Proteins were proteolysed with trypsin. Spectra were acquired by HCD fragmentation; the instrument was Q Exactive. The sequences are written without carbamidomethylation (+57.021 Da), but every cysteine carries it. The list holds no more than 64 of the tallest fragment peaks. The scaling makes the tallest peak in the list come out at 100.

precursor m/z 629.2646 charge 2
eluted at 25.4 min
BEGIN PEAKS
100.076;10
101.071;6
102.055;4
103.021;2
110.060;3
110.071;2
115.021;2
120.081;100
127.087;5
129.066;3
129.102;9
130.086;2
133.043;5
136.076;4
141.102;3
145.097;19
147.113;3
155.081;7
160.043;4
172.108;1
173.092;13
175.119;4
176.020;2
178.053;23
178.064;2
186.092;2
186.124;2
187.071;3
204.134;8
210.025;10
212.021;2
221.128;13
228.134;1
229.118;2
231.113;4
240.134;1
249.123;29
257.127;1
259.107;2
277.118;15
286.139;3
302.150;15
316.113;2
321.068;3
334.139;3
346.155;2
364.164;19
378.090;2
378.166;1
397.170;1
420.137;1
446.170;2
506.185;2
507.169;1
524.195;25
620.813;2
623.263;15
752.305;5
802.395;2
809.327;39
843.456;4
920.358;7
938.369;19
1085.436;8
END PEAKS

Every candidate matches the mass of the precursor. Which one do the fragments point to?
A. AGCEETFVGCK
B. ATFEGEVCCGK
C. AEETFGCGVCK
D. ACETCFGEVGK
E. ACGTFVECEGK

ATFEGEVCCGK (B).

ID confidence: very high, 99%
Peaks accounted for:
102.055: Imm-E
120.081: Imm-F
129.102: y1-H2O
130.086: y1-NH3
133.043: Imm-C(cam)
145.097: a2
147.113: y1
155.081: b2-H2O
173.092: b2
186.124: y2-H2O
187.071: internal EG
204.134: y2
221.128: internal TF-CO
229.118: internal EV
231.113: internal TF-H2O
249.123: internal TF
259.107: internal FE-H2O
277.118: internal FE
286.139: internal GEV
302.150: b3-H2O
316.113: internal EGE
321.068: internal CC
334.139: internal FEG
346.155: y3-H2O
364.164: y3
378.090: internal CCG
378.166: internal TFE
420.137: internal VCC
446.170: internal GEVC
506.185: y4-H2O
507.169: y4-NH3
524.195: y4
623.263: y5
752.305: y6
809.327: y7
920.358: y8-H2O
938.369: y8
1085.436: y9